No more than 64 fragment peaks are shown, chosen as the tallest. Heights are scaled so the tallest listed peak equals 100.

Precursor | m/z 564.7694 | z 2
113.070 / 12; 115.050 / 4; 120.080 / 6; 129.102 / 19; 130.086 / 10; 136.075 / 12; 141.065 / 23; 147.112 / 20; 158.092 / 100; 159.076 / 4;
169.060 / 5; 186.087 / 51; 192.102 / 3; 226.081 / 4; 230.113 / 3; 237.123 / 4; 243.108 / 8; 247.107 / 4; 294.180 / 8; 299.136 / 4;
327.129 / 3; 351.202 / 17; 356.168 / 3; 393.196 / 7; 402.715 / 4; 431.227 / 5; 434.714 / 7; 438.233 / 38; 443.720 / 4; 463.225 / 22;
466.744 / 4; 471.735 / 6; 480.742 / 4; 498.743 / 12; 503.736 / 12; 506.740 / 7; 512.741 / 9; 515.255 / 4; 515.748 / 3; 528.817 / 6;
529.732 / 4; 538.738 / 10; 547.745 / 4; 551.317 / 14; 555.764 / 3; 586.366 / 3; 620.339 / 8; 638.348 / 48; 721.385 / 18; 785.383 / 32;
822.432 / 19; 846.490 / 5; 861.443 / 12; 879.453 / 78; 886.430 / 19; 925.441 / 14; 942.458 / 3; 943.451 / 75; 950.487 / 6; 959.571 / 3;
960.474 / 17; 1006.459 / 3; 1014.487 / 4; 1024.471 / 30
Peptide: NAGTM(ox)SLSGFK (prob. 99%)
Calculated mass: 1127.5281 Da
Precursor mass error: -3.4 ppm
Matched intensity: 78%
Backbone bonds with an ion: 10 of 10
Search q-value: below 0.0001
From protein: AsmA family protein (Fjoh_1716, A5FJ68)
Position in protein: 437-447
Taxon: Flavobacterium johnsoniae
Measured neutral mass: 1127.524 Da
Peak assignments: y1 147.11 | y2 294.18 | y3 351.20 | y4 438.23 | y5 551.32 | y6 638.35 | y7 785.38 | y7++ 393.20 | y8 886.43 | y8++ 443.72 | y9 943.45 | y10 1014.49 | b2 186.09 | b3 243.11 | y1-H2O 129.10 | y1-NH3 130.09 | y6-H2O 620.34 | y7-CH4SO 721.39 | y8-CH4SO 822.43 | y8-H2O++ 434.71 | y9-CH4SO 879.45 | y9-H2O 925.44 | y9-H2O++ 463.23 | y10-CH4SO 950.49 | y10-H2O++ 498.74 | b2-NH3 169.06 | b3-NH3 226.08 | b4-NH3 327.13 | a2 158.09 | precursor-H2O++ 555.76 | internal GT-H2O 141.07 | internal GT 159.08 | internal AGT 230.11 | immonium F 120.08

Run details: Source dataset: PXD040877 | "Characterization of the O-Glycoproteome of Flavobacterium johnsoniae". Derived from Flavobacterium johnsoniae UW101. The sample: strain: UW101; extract: SDS-PAGE gel bands, trypsin digest. enzyme=trypsin. The mass spectrometer was Orbitrap Fusion Lumos.